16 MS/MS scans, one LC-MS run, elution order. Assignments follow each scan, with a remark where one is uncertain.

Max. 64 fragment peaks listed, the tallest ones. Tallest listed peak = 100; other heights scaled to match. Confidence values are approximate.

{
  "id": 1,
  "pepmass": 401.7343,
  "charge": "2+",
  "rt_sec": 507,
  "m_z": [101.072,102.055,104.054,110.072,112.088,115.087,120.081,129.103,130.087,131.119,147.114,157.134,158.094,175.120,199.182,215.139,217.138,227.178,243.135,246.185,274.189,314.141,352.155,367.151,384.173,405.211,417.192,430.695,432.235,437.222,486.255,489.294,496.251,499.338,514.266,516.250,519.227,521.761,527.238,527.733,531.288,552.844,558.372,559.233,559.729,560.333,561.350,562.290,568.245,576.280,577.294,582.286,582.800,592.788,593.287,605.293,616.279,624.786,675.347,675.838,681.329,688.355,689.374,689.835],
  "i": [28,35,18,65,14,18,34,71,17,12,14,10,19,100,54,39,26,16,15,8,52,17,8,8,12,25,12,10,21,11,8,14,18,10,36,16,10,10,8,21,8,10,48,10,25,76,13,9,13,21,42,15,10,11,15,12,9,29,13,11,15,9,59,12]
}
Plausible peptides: unassigned
Precursor neutral mass: 801.454 Da

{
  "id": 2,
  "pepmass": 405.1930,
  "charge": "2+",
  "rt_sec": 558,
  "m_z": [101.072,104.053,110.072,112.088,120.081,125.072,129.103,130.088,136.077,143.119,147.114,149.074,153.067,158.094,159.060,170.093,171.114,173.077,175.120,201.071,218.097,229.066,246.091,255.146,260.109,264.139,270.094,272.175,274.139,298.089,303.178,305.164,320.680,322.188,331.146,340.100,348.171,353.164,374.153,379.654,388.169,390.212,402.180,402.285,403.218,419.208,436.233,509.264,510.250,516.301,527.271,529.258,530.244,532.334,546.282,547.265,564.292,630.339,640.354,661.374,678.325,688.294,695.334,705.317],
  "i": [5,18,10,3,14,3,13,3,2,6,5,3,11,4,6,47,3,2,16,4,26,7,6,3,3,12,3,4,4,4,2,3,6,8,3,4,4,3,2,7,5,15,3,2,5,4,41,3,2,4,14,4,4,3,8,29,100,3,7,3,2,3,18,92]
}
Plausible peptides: unknown
Precursor neutral mass: 808.371 Da

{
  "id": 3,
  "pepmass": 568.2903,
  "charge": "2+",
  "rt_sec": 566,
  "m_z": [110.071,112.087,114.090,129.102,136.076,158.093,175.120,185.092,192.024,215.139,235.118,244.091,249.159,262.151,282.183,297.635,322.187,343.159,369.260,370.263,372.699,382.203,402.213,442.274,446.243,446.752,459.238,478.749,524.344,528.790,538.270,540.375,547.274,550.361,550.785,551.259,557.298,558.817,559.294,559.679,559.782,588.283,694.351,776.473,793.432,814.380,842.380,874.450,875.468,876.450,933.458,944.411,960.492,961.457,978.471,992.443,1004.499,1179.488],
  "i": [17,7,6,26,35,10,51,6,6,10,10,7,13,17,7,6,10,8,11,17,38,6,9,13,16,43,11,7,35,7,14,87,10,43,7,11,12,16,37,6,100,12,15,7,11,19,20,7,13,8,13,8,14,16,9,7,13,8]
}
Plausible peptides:
1. YLDREHFR (confidence 85%)
Protein match: RadC-like JAB domain protein (DEACI_0061, A0A8S0W632); Taxon: Acididesulfobacillus acetoxydans; Precursor neutral mass: 1134.566 Da; Order not shown by the fragments: Y1-D3
Labelled peaks: imm. H at 110.071 | imm. R-NH3 at 112.087 | imm. Y at 136.076 | y1-NH3 at 158.093 | y1 at 175.120 | a2 at 249.159 | y2 at 322.187 | y5 2+ at 372.699 | y3 at 459.238 | prec-NH3 2+ at 559.782 | y4 at 588.283 | b6 at 814.380 | y6-NH3 at 842.380 | a7 at 933.458 | b7-NH3 at 944.411 | b7 at 961.457

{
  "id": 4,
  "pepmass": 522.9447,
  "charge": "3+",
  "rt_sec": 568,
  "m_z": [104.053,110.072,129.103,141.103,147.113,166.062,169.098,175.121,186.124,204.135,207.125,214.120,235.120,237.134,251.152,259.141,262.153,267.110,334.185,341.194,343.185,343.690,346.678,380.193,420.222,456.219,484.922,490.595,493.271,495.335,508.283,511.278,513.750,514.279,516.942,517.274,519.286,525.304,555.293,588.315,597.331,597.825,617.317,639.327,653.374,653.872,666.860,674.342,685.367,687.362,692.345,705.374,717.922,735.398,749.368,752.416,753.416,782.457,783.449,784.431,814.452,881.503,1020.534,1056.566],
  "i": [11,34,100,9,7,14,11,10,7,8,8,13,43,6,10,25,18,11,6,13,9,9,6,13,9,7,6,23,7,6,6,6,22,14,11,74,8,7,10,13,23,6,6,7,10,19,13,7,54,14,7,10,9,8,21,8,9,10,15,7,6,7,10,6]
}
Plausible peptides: none found
Precursor neutral mass: 1565.812 Da
A peptide near this m/z would explain some peaks: MKLHELKPAPGSTR (3+), giving y1 at 175.121 | y4 at 420.222 | y5 at 517.274 | b5 at 639.327 | y7 at 685.367 | b6 at 752.416

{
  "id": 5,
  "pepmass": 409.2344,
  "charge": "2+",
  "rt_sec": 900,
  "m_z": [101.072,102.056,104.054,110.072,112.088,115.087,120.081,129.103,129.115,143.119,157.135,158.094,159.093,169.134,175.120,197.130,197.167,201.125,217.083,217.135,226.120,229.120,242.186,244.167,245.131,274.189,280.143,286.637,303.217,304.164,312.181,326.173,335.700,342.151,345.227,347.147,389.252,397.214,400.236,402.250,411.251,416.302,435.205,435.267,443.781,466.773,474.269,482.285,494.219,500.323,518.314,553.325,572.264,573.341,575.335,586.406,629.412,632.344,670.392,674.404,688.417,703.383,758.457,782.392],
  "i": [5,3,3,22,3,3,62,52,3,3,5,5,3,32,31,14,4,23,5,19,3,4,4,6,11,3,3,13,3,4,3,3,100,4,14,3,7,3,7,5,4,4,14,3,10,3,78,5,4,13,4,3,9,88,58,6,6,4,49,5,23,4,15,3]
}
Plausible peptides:
1. FPVEAVR (confidence 95%)
Protein match: Pyruvate kinase (DEACI_2592, A0A8S0WZE6); Taxon: Acididesulfobacillus acetoxydans; Precursor neutral mass: 816.454 Da; Order not shown by the fragments: none
Labelled peaks: imm. E at 102.056 | imm. R-NH3 at 112.088 | imm. F at 120.081 | imm. R at 129.115 | y1-NH3 at 158.094 | int(PV-CO) at 169.134 | y1 at 175.120 | int(PV) at 197.130 | int(VE-CO) at 201.125 | a2 at 217.135 | int(VE) at 229.120 | b2 at 245.131 | y2 at 274.189 | int(PVE) at 326.173 | y6 2+ at 335.700 | y3 at 345.227 | y4 at 474.269 | y5 at 573.341 | y6 at 670.392
Looks chimeric with: AAHVLKQEMLAAGGDAAVHR (5+), giving b3 at 280.143 | y2 at 312.181 | y3 at 411.251 | y4 at 482.285 | y5 at 553.325 | y8 at 782.392

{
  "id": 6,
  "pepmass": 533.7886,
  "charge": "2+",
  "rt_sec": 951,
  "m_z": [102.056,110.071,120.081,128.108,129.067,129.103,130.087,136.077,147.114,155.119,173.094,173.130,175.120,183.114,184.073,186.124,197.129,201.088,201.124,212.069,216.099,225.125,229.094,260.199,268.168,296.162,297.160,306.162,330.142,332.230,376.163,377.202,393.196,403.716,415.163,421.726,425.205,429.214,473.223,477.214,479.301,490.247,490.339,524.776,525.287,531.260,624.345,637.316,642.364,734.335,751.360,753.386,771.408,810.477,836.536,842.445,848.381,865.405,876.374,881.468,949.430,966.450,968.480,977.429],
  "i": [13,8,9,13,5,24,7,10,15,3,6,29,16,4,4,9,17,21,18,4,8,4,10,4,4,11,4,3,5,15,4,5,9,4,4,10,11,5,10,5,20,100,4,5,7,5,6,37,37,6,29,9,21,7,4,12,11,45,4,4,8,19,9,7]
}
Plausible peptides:
1. TGERGSGKFK (confidence 50%)
Precursor neutral mass: 1065.563 Da
Labelled peaks: imm. E at 102.056 | imm. F at 120.081 | y1-H2O at 129.103 | y1-NH3 at 130.087 | y1 at 147.114 | y4 at 479.301 | prec-H2O 2+ at 524.776
Looks chimeric with: VTNNFPSMR (2+), giving y1 at 175.120 | b2 at 201.124 | y4 at 490.247 | y5 at 637.316 | y6 at 751.360 | y8 at 966.450

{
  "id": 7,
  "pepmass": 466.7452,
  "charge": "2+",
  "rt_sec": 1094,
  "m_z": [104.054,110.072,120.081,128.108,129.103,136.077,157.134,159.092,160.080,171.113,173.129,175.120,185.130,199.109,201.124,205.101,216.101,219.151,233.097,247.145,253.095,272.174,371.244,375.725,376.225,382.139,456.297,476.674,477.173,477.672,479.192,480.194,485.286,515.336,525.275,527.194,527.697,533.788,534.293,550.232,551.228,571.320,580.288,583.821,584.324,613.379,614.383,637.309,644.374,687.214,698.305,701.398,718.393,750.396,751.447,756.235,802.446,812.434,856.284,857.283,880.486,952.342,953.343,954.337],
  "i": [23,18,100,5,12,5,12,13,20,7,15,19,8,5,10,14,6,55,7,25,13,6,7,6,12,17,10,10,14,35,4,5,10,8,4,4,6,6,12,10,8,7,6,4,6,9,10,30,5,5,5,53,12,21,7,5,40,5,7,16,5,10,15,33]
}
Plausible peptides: unidentified
Precursor neutral mass: 931.476 Da

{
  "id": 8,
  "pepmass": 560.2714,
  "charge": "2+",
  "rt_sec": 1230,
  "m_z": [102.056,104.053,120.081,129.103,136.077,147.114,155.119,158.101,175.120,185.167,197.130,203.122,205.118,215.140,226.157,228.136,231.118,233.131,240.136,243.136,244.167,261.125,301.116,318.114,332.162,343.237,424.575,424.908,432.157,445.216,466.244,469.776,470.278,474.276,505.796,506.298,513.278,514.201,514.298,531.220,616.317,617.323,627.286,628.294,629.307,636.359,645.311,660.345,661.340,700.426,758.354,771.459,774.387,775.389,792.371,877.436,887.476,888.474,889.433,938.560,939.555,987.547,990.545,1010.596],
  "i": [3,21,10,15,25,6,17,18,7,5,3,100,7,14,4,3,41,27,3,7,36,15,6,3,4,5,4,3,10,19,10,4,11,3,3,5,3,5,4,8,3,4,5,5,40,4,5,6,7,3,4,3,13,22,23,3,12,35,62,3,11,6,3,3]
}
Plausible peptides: no confident match
Precursor neutral mass: 1118.528 Da

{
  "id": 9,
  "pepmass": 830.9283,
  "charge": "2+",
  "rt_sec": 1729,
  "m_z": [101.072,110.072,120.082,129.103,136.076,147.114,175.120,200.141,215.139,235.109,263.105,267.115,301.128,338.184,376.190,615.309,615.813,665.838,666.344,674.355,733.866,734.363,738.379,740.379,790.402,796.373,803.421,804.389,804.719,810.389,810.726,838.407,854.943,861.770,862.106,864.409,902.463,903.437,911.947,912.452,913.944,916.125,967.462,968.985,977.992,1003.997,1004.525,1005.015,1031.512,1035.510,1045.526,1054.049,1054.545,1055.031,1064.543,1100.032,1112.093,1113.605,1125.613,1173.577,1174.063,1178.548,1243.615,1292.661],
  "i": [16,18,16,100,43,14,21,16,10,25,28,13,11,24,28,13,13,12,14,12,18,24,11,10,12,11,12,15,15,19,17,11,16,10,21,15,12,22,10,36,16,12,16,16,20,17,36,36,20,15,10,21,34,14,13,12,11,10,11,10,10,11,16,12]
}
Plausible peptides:
1. TIIFVTHDMDEAIR (confidence 20%)
2. M[+15.9949]LRRELQGIDEER (confidence 10%)
More than one sequence is compatible with the scan.
Precursor neutral mass: 1659.842 Da
Labelled peaks (best match): imm. H at 110.072 | imm. F at 120.082 | y1 at 175.120 | b2 at 215.139 | y6 at 734.363 | b10 at 1173.577

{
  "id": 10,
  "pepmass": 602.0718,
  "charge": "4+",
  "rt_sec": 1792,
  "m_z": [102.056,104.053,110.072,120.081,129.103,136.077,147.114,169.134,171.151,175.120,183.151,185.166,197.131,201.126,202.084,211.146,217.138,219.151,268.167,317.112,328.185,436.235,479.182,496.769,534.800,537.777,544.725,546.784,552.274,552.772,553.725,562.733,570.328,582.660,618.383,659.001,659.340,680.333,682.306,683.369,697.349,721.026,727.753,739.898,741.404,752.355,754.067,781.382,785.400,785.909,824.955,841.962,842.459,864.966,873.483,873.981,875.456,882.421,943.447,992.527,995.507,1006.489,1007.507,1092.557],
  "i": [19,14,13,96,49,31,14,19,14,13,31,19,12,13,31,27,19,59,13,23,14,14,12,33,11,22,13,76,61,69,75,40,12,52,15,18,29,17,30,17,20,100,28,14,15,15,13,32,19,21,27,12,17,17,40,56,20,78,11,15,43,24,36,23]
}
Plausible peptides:
1. SNDVIMPGLINTHTHAAMTLLR (confidence 85%)
Protein match: 5-methylthioadenosine/S-adenosylhomocysteine deaminase (mtaD, A0A8S0W4Z5); Taxon: Acididesulfobacillus acetoxydans; Precursor neutral mass: 2404.258 Da; Order not shown by the fragments: S1-N2, V4-M6, G8-L9, N11-L21
Labelled peaks: imm. M at 104.053 | imm. H at 110.072 | y1 at 175.120 | b2 at 202.084 | b3 at 317.112 | y16 3+ at 582.660 | y12 2+ at 683.369 | y13 2+ at 739.898 | y15 2+ at 824.955 | y16-NH3 2+ at 864.966 | y16 2+ at 873.483 | y16 2+ iso1 at 873.981

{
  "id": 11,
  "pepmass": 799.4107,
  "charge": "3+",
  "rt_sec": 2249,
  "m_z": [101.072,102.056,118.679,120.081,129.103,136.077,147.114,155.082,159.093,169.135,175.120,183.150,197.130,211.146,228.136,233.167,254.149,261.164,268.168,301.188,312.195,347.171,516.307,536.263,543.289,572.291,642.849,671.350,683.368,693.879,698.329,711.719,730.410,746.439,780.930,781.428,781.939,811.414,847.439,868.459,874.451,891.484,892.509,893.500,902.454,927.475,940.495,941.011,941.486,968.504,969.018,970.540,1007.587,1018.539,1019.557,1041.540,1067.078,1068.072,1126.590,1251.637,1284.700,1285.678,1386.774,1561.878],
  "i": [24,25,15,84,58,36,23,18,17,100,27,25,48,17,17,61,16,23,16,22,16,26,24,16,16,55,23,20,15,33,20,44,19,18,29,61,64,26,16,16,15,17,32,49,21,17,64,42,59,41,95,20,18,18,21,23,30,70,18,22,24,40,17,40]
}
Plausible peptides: no reliable match
Precursor neutral mass: 2395.210 Da

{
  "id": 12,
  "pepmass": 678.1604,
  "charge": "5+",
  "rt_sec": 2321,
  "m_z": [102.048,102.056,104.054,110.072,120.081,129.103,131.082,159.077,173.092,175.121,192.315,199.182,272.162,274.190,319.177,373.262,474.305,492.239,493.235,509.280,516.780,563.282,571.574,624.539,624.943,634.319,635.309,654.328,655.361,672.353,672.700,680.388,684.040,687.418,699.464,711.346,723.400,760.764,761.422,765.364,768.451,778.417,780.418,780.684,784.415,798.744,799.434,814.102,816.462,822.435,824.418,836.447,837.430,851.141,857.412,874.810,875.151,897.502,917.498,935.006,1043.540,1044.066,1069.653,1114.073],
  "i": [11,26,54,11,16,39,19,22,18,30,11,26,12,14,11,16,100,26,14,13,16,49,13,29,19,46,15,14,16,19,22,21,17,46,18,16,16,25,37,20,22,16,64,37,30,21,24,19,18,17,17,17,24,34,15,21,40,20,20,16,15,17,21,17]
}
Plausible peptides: none found
Precursor neutral mass: 3385.766 Da

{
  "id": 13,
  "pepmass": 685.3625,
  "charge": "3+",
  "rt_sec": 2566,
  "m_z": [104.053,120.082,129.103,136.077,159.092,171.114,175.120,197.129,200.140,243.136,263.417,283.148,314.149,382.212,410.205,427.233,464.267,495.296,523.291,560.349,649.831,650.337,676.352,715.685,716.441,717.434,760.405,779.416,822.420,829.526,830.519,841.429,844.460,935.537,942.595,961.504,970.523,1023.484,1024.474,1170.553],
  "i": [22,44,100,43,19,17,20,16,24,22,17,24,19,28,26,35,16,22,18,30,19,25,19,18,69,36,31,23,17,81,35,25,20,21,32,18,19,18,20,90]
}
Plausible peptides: no reliable match
Precursor neutral mass: 2053.066 Da

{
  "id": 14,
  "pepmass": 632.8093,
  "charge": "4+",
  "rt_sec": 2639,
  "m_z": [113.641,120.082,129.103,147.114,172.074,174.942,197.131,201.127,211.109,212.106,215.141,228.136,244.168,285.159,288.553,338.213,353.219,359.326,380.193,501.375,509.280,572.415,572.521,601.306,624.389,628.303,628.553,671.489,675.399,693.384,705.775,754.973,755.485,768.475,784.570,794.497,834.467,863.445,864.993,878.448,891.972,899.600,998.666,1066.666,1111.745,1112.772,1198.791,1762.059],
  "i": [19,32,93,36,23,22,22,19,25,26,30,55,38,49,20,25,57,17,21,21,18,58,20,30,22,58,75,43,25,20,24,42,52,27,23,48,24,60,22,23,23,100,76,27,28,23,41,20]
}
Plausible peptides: no reliable match
Precursor neutral mass: 2527.208 Da
A peptide near this m/z would explain some peaks: LNGLAVRVPTPNVSLVDLVAILKK (4+), giving y1 at 147.114 | b2 at 228.136 | y4 at 501.375 | y5 at 572.415 | y7 at 784.570 | y9 at 998.666 | y10 at 1111.745

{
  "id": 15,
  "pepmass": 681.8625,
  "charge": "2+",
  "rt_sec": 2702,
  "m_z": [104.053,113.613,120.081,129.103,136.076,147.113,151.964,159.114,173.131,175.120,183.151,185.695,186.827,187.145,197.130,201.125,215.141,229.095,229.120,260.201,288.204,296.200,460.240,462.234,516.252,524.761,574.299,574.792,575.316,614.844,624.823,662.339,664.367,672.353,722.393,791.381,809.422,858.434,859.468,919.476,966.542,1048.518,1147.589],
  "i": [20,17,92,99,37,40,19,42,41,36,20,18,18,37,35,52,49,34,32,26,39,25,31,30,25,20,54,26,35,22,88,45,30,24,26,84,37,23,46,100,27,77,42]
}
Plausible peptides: unknown
Precursor neutral mass: 1361.710 Da

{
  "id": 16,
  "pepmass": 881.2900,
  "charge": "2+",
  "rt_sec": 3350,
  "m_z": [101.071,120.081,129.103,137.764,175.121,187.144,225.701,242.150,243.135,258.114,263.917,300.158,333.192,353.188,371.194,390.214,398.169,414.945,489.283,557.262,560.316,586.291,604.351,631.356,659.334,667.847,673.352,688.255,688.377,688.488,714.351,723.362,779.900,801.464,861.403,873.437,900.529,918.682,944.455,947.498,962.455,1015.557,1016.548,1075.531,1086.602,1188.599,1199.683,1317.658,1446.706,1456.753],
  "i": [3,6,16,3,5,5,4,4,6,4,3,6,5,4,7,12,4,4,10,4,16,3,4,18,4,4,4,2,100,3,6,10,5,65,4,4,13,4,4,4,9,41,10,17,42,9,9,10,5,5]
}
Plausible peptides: unknown
Precursor neutral mass: 1760.565 Da
A peptide near this m/z would explain some peaks: GMKGPENFTILEQLADVIGAAVGASR (3+), giving y1 at 175.121 | y6 at 560.316 | y7 at 631.356 | y8 at 688.377 | y10 at 900.529 | y11 at 1015.557 | b10 at 1075.531 | b12 at 1317.658

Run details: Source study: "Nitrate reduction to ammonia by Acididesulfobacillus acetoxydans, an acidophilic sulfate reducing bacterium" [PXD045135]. Species sampled: Acididesulfobacillus acetoxydans. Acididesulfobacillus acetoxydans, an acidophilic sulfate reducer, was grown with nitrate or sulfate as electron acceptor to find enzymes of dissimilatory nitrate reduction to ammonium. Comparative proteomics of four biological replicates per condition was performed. Enzymatic digestion was performed using trypsin. Spectra were acquired by HCD fragmentation; the instrument was Orbitrap Exploris 480.